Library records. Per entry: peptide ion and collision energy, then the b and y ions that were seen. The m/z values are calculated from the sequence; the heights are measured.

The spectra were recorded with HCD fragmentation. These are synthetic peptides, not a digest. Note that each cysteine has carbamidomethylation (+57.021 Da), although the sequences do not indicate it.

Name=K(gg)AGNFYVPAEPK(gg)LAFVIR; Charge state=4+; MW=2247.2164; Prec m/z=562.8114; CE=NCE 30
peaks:
175.119:5 (y1)
288.203:6 (y2)
314.182:2 (b2)
316.661:1 (b5²⁺)
371.204:1 (b3)
387.271:8 (y3)
398.193:5 (b6²⁺)
452.266:4 (y11³⁺)
480.803:2 (y7²⁺)
485.247:6 (b4)
529.329:57 (y8²⁺)
534.340:21 (y4)
593.851:3 (y9²⁺)
605.377:21 (y5)
629.369:3 (y10²⁺)
632.315:55 (b5)
677.896:100 (y11²⁺)
718.461:10 (y6)
727.430:9 (y12²⁺)
795.378:45 (b6)
822.431:1 (b13²⁺)
894.447:10 (b7)
960.599:2 (y7)
1057.652:26 (y8)
1186.694:5 (y9)
1257.731:2 (y10)
$$$$

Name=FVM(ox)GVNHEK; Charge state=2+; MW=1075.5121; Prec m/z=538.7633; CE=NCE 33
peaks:
147.113:10 (y1)
247.144:37 (b2)
276.155:6 (y2)
394.180:11 (b3)
401.189:1 (b7²⁺)
413.214:14 (y3)
415.695:39 (y7²⁺)
451.201:2 (b4)
465.229:28 (y8²⁺)
527.257:20 (y4)
550.269:2 (b5)
626.326:7 (y5)
683.347:71 (y6)
801.371:2 (b7)
830.383:100 (y7)
929.451:7 (y8)
$$$$

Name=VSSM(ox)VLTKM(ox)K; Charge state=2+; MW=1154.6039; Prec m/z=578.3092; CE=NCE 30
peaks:
147.113:52 (y1)
187.108:64 (b2)
274.140:4 (b3)
294.148:29 (y2)
421.175:20 (b4)
422.243:15 (y3)
441.743:17 (y7²⁺)
485.259:88 (y8²⁺)
523.291:41 (y4)
528.775:100 (y9²⁺)
636.375:41 (y5)
735.443:29 (y6)
882.479:9 (y7)
969.511:18 (y8)
1056.543:15 (y9)
$$$$

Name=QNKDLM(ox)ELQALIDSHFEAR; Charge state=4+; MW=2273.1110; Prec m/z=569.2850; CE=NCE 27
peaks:
175.119:4 (y1)
243.109:12 (b2)
246.156:14 (y2)
300.161:2 (b5²⁺)
330.167:3 (y5²⁺)
373.683:31 (y6²⁺)
375.199:7 (y3)
429.554:3 (y11³⁺)
431.196:16 (y7²⁺)
438.200:21 (b7²⁺)
467.249:4 (y12³⁺)
486.231:16 (b4)
487.738:35 (y8²⁺)
494.742:10 (b8²⁺)
522.267:17 (y4)
544.280:38 (y9²⁺)
558.771:7 (b9²⁺)
559.275:7 (y14³⁺)
579.799:100 (y10²⁺)
594.290:7 (b10²⁺)
596.970:3 (y15³⁺)
599.315:3 (b5)
635.312:95 (y16³⁺)
643.828:71 (y11²⁺)
659.326:8 (y5)
678.010:8 (y17³⁺)
700.370:20 (y12²⁺)
716.025:6 (y18³⁺)
746.358:14 (y6)
764.887:18 (b13²⁺)
875.393:8 (b7)
974.469:16 (y8)
988.477:4 (b8)
1087.553:5 (y9)
1158.590:3 (y10)
$$$$

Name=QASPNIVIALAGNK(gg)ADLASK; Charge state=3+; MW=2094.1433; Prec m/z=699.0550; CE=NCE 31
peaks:
147.113:21 (y1)
200.103:37 (b2)
234.145:28 (y2)
287.135:14 (b3)
305.182:18 (y3)
418.266:15 (y4)
423.738:5 (y7²⁺)
480.759:7 (y8²⁺)
498.231:5 (b5)
509.270:18 (y9²⁺)
533.293:22 (y5)
544.788:29 (y10²⁺)
601.330:20 (y11²⁺)
604.330:53 (y6)
611.315:15 (b6)
636.849:25 (y12²⁺)
693.391:100 (y13²⁺)
710.383:20 (b7)
742.925:30 (y14²⁺)
799.467:9 (y15²⁺)
846.468:16 (y7)
856.489:12 (y16²⁺)
894.504:7 (b9)
905.015:20 (y17²⁺)
948.531:14 (y18²⁺)
960.511:19 (y8)
1017.532:89 (y9)
1088.569:64 (y10)
1201.654:25 (y11)
1272.691:26 (y12)
1385.775:20 (y13)
1484.843:6 (y14)
$$$$

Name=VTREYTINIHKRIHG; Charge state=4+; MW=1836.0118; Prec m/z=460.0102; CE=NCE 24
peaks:
201.123:1 (b2)
325.169:1 (b5²⁺)
363.221:3 (y9³⁺)
374.222:3 (y6²⁺)
375.693:3 (b6²⁺)
396.904:2 (y10³⁺)
430.764:3 (y7²⁺)
451.258:3 (y11³⁺)
486.267:2 (b4)
487.786:27 (y8²⁺)
544.328:21 (y9²⁺)
546.306:14 (y13³⁺)
579.988:100 (y14³⁺)
594.852:15 (y10²⁺)
610.378:1 (y5)
649.330:4 (b5)
676.383:2 (y11²⁺)
747.437:1 (y6)
750.378:8 (b6)
$$$$

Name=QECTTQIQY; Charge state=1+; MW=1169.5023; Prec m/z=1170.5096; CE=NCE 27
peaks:
258.108:45 (b2)
310.140:47 (y2)
418.139:55 (b3)
423.224:21 (y3)
519.187:42 (b4)
620.234:47 (b5)
748.293:92 (b6)
861.377:100 (b7)
989.436:45 (b8)
$$$$